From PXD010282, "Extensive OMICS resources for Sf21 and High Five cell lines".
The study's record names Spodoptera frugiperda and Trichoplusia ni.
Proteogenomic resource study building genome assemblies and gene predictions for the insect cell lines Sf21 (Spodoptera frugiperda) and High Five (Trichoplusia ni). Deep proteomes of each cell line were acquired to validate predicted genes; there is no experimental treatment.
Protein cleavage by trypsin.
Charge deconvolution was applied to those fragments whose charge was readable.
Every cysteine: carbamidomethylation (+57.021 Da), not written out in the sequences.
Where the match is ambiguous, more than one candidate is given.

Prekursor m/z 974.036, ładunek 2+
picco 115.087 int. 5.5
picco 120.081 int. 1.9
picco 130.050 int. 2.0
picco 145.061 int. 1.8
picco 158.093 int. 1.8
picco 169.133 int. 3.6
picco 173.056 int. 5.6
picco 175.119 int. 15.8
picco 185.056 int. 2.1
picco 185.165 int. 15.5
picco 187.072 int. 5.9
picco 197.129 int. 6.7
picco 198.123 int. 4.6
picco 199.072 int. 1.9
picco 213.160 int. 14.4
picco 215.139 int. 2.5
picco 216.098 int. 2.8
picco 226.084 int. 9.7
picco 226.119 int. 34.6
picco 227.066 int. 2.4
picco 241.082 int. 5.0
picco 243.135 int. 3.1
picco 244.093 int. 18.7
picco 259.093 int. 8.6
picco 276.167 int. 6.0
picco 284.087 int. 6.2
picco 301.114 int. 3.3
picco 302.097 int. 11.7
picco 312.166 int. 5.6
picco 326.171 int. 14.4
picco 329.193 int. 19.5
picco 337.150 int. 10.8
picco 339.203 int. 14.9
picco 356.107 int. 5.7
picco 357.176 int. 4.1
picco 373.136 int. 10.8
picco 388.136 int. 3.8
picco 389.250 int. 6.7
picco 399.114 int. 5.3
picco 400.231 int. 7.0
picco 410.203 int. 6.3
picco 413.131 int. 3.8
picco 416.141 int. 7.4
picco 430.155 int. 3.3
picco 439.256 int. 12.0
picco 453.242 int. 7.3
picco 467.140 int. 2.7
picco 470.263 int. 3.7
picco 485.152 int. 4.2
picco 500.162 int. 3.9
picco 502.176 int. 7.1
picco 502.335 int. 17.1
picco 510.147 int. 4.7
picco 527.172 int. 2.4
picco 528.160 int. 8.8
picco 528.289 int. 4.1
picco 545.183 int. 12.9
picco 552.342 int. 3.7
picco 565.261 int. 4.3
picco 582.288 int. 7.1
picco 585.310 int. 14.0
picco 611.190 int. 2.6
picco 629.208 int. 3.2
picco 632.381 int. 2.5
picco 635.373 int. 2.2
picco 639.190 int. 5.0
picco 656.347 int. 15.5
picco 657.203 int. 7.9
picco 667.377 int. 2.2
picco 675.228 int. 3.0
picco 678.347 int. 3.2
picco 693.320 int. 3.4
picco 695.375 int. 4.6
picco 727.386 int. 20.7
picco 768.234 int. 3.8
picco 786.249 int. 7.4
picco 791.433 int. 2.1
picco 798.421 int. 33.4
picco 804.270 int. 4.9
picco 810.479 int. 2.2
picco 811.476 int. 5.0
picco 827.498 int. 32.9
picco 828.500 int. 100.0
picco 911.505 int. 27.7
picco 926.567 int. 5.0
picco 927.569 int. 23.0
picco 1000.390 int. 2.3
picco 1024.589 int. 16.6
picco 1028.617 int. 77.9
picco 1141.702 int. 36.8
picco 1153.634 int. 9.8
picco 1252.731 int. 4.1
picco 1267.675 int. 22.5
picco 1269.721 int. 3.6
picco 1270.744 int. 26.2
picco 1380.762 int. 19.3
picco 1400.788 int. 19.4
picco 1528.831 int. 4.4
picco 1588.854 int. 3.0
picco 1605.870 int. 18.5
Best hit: VLEPQLNELLAAAGGAAPGR
Estimated confidence: confident
Also possible: none
Chemical formula: C85H143N25O27
Explained intensity: 36%
From protein: La-related protein 1 isoform X1 (LOC118281112, A0A9R0E1W7)
Observed mass: 1946.057 Da
Order taken from the database: V1-L2, G15-A16, P18-G19
Peak annotations:
- y1-17, 158.093
- y1, 175.119
- a2, 185.165
- b2, 213.160
- int(APG), 226.119
- y3-17, 312.166
- y3, 329.193
- int(PQL), 339.203
- int(LNE), 357.176
- y4, 400.231
- b4, 439.256
- int(PQLN), 453.242
- int(LNEL), 470.263
- y6, 528.289
- int(PQLNE), 582.288
- y7, 585.310
- y8, 656.347
- int(PQLNEL), 695.375
- y9, 727.386
- y10, 798.421
- y11, 911.505
- y12, 1024.589
- y13, 1153.634
- y14, 1267.675
- y15, 1380.762
- y17-17, 1588.854
- y17, 1605.870